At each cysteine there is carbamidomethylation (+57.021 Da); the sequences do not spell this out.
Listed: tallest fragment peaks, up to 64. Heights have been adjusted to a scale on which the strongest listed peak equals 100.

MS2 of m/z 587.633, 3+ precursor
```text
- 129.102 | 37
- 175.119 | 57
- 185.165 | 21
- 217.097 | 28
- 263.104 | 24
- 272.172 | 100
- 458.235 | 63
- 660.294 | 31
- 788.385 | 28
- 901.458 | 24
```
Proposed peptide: FDENAAVILKSDGEPR
Probability correct: 90%
Calculated monoisotopic mass: 1759.8741 Da; Matched intensity: 74%; Bond coverage: 6 of 15; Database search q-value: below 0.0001; Residues whose order the peaks leave open: F1-D2, E3-L9, S11-D12, G13-E14
Assignments: 175.12 y1, 272.17 y2, 458.24 y4, 660.29 y6, 788.39 y7, 263.10 b2

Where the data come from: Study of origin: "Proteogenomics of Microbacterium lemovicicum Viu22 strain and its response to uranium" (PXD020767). The specimen is from Microbacterium sp. LEw-1055. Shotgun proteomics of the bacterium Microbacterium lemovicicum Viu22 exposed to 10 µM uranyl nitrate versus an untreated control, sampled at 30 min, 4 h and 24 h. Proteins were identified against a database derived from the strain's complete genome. Experimental condition: strain: Viu22. The digest was prepared with trypsin. Instrument = Q Exactive HF.